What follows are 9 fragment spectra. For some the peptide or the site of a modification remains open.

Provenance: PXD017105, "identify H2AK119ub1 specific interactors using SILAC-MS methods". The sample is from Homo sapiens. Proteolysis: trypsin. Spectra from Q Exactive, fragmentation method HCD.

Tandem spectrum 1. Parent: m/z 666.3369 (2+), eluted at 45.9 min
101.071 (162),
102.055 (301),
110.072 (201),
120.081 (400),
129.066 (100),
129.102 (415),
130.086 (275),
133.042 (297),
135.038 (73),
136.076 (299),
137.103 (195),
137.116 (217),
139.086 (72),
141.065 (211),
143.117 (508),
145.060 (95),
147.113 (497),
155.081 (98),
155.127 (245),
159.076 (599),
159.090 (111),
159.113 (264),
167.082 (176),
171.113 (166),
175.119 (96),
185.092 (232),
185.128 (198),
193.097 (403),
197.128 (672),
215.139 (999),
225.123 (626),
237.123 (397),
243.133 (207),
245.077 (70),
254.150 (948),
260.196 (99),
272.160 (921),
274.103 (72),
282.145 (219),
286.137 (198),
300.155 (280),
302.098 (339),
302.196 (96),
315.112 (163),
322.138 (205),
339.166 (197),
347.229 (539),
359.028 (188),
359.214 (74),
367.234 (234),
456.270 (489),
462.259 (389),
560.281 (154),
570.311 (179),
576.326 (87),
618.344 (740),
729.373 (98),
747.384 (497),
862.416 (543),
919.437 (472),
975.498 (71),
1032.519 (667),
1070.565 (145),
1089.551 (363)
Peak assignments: 147.113 = y1 | 260.196 = y2 | 347.229 = y3 | 462.259 = y4 | 618.344 = y6 | 747.384 = y7 | 919.437 = y8 | 1032.519 = y9 | 1089.551 = y10 | 243.133 = b2 | 300.155 = b3 | 129.102 = y1-H2O | 130.086 = y1-NH3 | 729.373 = y7-H2O | 225.123 = b2-H2O | 282.145 = b3-H2O | 102.055 = a1 | 215.139 = a2 | 272.160 = a3 | 143.117 = internal LG-CO | 171.113 = internal LG | 274.103 = internal D(+57.02)E-CO | 286.137 = internal LD(+57.02) | 302.098 = internal D(+57.02)E
Leading candidate: ELGLD(+57.02)EGVDSLK
Posterior probability: 0.55
Competing matches: E(+57.02)LGLDEGVDSLK [0.15]; other [0.30]
Precursor neutral mass: 1330.659 Da

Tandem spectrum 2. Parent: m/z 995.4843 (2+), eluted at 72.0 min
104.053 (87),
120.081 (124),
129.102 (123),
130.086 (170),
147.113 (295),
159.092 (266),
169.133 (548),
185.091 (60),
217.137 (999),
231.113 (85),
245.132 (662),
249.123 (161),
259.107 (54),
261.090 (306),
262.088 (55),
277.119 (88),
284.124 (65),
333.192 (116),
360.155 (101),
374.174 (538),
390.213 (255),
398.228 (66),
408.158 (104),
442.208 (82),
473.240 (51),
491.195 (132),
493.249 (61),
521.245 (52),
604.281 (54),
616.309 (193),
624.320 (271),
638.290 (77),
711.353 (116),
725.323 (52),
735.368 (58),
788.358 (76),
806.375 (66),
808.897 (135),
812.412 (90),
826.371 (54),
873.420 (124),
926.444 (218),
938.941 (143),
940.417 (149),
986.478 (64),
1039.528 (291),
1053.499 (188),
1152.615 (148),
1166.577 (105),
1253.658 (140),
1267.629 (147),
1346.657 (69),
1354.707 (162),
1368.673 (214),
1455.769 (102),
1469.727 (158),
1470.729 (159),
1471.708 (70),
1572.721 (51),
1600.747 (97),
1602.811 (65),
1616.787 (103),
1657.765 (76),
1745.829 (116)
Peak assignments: 147.113 = y1 | 333.192 = y2 | 390.213 = y3 | 638.290 = y5 | 725.323 = y6 | 826.371 = y7 | 940.417 = y8 | 1053.499 = y9 | 1166.577 = y10 | 1267.629 = y11 | 1368.673 = y12 | 1469.727 = y13 | 735.368 = y13^2 | 1616.787 = y14 | 808.897 = y14^2 | 1745.829 = y15 | 873.420 = y15^2 | 938.941 = y16^2 | 245.132 = b2 | 374.174 = b3 | 521.245 = b4 | 1600.747 = b14 | 1657.765 = b15 | 129.102 = y1-H2O | 130.086 = y1-NH3 | 604.281 = b5-H2O | 806.375 = b7-H2O | 217.137 = a2 | 493.249 = a4 | 986.478 = parent-H2O^2 | 185.091 = internal SP | 231.113 = internal FT-H2O | 249.123 = internal FT | 259.107 = internal EF-H2O | 261.090 = internal ME | 277.119 = internal EF | 408.158 = internal MEF | 104.053 = imm(M) | 120.081 = imm(F) | 159.092 = imm(W) | 1470.729 = y13 13C
Leading candidate: IMEFTTTLLNTSPEGWK and a sodium ion in place of a proton (+21.982 Da), position not fixed by the fragments
Posterior probability: 0.90
Competing matches: none in contention
Organism: Homo sapiens | Precursor neutral mass: 1988.954 Da

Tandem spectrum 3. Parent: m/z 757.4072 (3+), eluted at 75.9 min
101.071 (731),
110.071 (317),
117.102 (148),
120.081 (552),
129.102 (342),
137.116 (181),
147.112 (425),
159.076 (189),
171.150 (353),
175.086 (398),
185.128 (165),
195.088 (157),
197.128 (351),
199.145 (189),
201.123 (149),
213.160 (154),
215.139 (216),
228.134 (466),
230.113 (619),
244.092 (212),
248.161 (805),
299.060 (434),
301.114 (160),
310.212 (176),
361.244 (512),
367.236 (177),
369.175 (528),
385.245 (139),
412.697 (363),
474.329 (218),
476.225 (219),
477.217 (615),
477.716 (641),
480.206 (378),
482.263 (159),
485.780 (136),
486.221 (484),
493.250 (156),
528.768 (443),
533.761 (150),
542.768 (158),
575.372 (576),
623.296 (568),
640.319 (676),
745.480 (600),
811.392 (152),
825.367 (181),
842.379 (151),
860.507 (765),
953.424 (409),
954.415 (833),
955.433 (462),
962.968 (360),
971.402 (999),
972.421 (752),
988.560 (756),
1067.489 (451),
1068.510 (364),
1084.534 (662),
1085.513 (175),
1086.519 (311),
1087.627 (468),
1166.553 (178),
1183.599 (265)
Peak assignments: 147.112 = y1 | 248.161 = y2 | 361.244 = y3 | 474.329 = y4 | 575.372 = y5 | 745.480 = y7 | 860.507 = y8 | 988.560 = y9 | 1087.627 = y10 | 493.250 = b4 | 640.319 = b5 | 842.379 = b6 | 486.221 = b7^2 | 1084.534 = b8 | 542.768 = b8^2 | 1183.599 = b9 | 129.102 = y1-H2O | 485.780 = y9-H2O^2 | 476.225 = b4-NH3 | 623.296 = b5-NH3 | 825.367 = b6-NH3 | 412.697 = b6-H2O^2 | 953.424 = b7-H2O | 954.415 = b7-NH3 | 477.217 = b7-H2O^2 | 477.716 = b7-NH3^2 | 1067.489 = b8-NH3 | 533.761 = b8-H2O^2 | 1166.553 = b9-NH3 | 101.071 = a1 | 171.150 = internal VV-CO | 197.128 = internal IT-H2O | 199.145 = internal VV | 213.160 = internal IV | 215.139 = internal IT | 228.134 = internal LN | 244.092 = internal QD | 301.114 = internal QDG | 385.245 = internal GITL | 110.071 = imm(H) | 120.081 = imm(F)
Leading candidate: QLNHFW(+15.99)EIVVQDGITLITK
Posterior probability: 0.90
Competing matches: none in contention
Calculated mass: 2269.2107 Da | Organism: Homo sapiens | Precursor neutral mass: 2269.200 Da | Stretches of unproven order: Q1-H4, G13-I14

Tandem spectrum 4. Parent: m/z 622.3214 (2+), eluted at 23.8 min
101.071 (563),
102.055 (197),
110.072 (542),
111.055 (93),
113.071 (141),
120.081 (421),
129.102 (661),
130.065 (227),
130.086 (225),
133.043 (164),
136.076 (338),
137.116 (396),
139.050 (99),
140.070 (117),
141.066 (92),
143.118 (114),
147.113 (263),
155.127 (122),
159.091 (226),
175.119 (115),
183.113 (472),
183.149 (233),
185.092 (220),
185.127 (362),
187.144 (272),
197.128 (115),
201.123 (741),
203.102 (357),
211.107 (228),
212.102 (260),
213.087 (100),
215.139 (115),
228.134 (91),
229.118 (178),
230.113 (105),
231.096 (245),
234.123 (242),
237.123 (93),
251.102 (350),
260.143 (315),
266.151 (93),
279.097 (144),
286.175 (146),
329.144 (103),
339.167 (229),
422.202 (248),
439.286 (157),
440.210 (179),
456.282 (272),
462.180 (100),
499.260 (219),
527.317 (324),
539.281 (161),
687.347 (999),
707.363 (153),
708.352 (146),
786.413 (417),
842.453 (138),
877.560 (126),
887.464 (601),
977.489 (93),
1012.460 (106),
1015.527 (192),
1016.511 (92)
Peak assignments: 185.127 = y1 | 286.175 = y2 | 456.282 = y4 | 527.317 = y5 | 687.347 = y6 | 786.413 = y7 | 887.464 = y8 | 1015.527 = y9 | 229.118 = b2 | 499.260 = y9-H2O^2 | 211.107 = b2-H2O | 339.167 = b3-H2O | 440.210 = b4-H2O | 539.281 = b5-H2O | 102.055 = a1 | 201.123 = a2 | 101.071 = imm(Q) | 133.043 = imm(C(cam))
Leading candidate: EVQTVC(+57.02)AGLTR(+10.01)
Posterior probability: 0.99
Competing matches: none in contention
Calculated mass: 1242.6266 Da | Organism: Homo sapiens | Precursor neutral mass: 1242.628 Da | Stretches of unproven order: E1-V2, G8-L9

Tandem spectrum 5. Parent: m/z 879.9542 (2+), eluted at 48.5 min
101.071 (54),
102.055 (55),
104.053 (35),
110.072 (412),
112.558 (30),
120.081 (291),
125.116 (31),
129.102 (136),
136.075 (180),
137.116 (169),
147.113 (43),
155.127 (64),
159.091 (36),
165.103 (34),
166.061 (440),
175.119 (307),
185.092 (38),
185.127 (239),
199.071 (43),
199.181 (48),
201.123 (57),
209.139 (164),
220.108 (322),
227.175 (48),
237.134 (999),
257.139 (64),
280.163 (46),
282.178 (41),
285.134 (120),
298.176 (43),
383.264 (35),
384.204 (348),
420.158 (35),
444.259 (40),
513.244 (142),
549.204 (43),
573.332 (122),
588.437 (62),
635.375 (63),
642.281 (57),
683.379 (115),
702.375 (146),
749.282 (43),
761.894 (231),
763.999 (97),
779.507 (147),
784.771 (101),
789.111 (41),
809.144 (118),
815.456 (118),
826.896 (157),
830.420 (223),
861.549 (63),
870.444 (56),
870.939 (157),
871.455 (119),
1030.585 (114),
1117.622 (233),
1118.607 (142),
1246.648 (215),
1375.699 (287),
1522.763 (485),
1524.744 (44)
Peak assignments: 175.119 = y1 | 573.332 = y4 | 702.375 = y5 | 815.456 = y6 | 1030.585 = y8 | 1117.622 = y9 | 1246.648 = y10 | 1375.699 = y11 | 1522.763 = y12 | 761.894 = y12^2 | 830.420 = y13^2 | 237.134 = b2 | 384.204 = b3 | 513.244 = b4 | 642.281 = b5 | 209.139 = a2 | 870.939 = parent-H2O^2 | 871.455 = parent-NH3^2 | 199.181 = internal LL-CO | 227.175 = internal LL | 257.139 = internal HF-CO | 285.134 = internal HF | 102.055 = imm(E) | 110.072 = imm(H) | 120.081 = imm(F)
Leading candidate: VHFEESSKLED(+57.02)LLR
Posterior probability: 0.70
Competing matches: other [0.30]
Precursor neutral mass: 1757.894 Da

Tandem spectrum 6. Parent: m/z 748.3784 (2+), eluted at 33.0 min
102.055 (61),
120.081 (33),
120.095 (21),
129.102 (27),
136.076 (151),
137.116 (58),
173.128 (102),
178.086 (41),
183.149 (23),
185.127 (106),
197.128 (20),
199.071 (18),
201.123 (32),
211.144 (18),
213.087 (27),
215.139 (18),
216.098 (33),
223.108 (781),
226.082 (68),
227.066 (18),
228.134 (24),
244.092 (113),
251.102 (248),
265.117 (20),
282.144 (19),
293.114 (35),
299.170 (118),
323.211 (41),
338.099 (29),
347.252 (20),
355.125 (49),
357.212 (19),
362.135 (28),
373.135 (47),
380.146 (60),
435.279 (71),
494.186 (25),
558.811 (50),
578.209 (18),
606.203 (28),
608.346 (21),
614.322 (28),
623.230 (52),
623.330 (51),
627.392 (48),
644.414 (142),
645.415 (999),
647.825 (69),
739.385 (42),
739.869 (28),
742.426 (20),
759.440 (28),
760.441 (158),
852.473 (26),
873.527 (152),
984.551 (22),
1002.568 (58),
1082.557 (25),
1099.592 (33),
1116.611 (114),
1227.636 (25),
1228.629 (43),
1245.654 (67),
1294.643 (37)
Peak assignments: 185.127 = y1 | 299.170 = y2 | 435.279 = y3 | 645.415 = y5 | 760.441 = y6 | 873.527 = y7 | 1002.568 = y8 | 1116.611 = y9 | 558.811 = y9^2 | 1245.654 = y10 | 623.330 = y10^2 | 251.102 = b2 | 380.146 = b3 | 494.186 = b4 | 623.230 = b5 | 282.144 = y2-NH3 | 742.426 = y6-H2O | 984.551 = y8-H2O | 1099.592 = y9-NH3 | 1227.636 = y10-H2O | 1228.629 = y10-NH3 | 614.322 = y10-H2O^2 | 362.135 = b3-H2O | 606.203 = b5-NH3 | 223.108 = a2 | 739.869 = parent-NH3^2 | 183.149 = internal PL-CO | 211.144 = internal PL | 213.087 = internal DP | 216.098 = internal EN-CO | 226.082 = internal EN-H2O | 244.092 = internal EN | 265.117 = internal YE-CO | 293.114 = internal YE | 347.252 = internal PLK(+8.01) | 355.125 = internal ENE-H2O | 373.135 = internal ENE | 102.055 = imm(E) | 136.076 = imm(Y)
Leading candidate: SYENELDPLK(+8.01)NR(+10.01)
Posterior probability: 0.99
Competing matches: none in contention
Calculated mass: 1494.7433 Da | Organism: Homo sapiens | Precursor neutral mass: 1494.742 Da | Stretches of unproven order: S1-Y2, P8-L9

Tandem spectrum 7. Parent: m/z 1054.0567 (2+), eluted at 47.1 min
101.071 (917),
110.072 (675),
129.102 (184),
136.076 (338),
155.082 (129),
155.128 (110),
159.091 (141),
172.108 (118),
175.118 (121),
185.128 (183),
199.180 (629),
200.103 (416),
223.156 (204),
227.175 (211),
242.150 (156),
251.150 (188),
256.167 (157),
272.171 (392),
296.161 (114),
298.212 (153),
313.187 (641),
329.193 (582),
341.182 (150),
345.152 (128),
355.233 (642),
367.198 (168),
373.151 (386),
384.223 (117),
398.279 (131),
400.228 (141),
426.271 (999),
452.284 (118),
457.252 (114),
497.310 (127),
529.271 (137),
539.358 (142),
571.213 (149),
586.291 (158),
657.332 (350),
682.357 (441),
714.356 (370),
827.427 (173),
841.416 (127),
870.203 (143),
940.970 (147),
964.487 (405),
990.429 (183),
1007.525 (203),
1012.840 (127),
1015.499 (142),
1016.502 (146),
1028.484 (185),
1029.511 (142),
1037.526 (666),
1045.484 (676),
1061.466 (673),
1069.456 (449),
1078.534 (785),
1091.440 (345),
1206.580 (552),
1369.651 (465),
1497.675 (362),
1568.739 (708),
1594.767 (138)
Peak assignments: 175.118 = y1 | 272.171 = y2 | 400.228 = y3 | 586.291 = y4 | 714.356 = y5 | 827.427 = y6 | 964.487 = y7 | 1078.534 = y8 | 1206.580 = y9 | 1369.651 = y10 | 1568.739 = y12 | 841.416 = y13^2 | 940.970 = y15^2 | 227.175 = b2 | 355.233 = b3 | 426.271 = b4 | 539.358 = b5 | 199.180 = a2 | 172.108 = internal QA-CO | 185.128 = internal AL | 200.103 = internal QA | 223.156 = internal HL-CO | 242.150 = internal LQ | 251.150 = internal HL | 256.167 = internal ALA | 313.187 = internal LQA | 384.223 = internal QALA | 101.071 = imm(Q) | 110.072 = imm(H) | 136.076 = imm(Y)
Leading candidate: LLQALAQYQNHLQE(+57.02)QPR
Posterior probability: 0.65
Competing matches: other [0.35]
Precursor neutral mass: 2106.099 Da

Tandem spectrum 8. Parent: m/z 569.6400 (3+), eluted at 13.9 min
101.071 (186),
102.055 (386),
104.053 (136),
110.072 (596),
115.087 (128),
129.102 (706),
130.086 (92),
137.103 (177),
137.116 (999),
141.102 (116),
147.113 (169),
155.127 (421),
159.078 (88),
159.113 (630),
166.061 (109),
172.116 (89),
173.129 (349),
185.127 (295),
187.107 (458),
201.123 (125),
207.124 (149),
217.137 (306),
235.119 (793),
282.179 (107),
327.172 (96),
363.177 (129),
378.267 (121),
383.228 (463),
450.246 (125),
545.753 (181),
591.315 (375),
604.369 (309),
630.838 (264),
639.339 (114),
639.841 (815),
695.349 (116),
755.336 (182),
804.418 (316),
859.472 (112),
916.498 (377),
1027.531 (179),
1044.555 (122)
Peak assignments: 155.127 = y1 | 378.267 = y3 | 604.369 = y5 | 859.472 = y8 | 916.498 = y9 | 1044.555 = y10 | 591.315 = y11^2 | 639.841 = y12^2 | 804.418 = y15^2 | 187.107 = b2 | 137.116 = y1-H2O | 450.246 = y9-NH3^2 | 1027.531 = y10-NH3 | 630.838 = y12-H2O^2 | 695.349 = y13-H2O^2 | 282.179 = b3-H2O | 159.113 = a2 | 159.078 = internal GT | 173.129 = internal SL-CO | 201.123 = internal SL | 207.124 = internal PH-CO | 235.119 = internal PH | 363.177 = internal PHQ | 101.071 = imm(Q) | 102.055 = imm(E) | 110.072 = imm(H)
Leading candidate: VSLEPHQGPGTPESK(+8.01)K(+8.01)
Posterior probability: 0.99
Competing matches: none in contention
Calculated mass: 1705.8970 Da | Organism: Homo sapiens | Precursor neutral mass: 1705.898 Da | Stretches of unproven order: L3-E4, P9-T11, P12-E13, S14-K15

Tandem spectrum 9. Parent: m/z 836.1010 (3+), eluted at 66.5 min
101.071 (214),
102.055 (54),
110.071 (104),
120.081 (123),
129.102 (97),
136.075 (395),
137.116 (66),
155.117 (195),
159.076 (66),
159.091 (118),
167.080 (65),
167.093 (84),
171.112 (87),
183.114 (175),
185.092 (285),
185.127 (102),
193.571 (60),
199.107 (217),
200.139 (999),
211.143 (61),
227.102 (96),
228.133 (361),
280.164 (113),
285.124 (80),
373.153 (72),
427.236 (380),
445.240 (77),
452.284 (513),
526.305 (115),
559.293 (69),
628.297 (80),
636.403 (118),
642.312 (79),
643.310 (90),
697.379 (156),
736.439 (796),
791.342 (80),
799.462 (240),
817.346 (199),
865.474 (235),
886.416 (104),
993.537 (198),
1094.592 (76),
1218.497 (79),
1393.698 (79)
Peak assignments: 427.236 = y4 | 526.305 = y5 | 736.439 = y7 | 865.474 = y8 | 993.537 = y9 | 1094.592 = y10 | 228.133 = b2 | 137.116 = y1-H2O | 200.139 = a2 | 167.080 = internal PS-H2O | 171.112 = internal TP-CO | 185.092 = internal PS | 199.107 = internal TP | 211.143 = internal IP | 227.102 = internal PE | 445.240 = internal PSIF | 101.071 = imm(Q) | 102.055 = imm(E) | 120.081 = imm(F)
Leading candidate: NIPSIFNTPEPTTTQEPLVGSQK(+8.01)
Posterior probability: 0.90
Competing matches: none in contention
Calculated mass: 2505.2842 Da | Organism: Homo sapiens | Precursor neutral mass: 2505.281 Da | Stretches of unproven order: N1-I2, P3-T13, P17-L18, G20-K23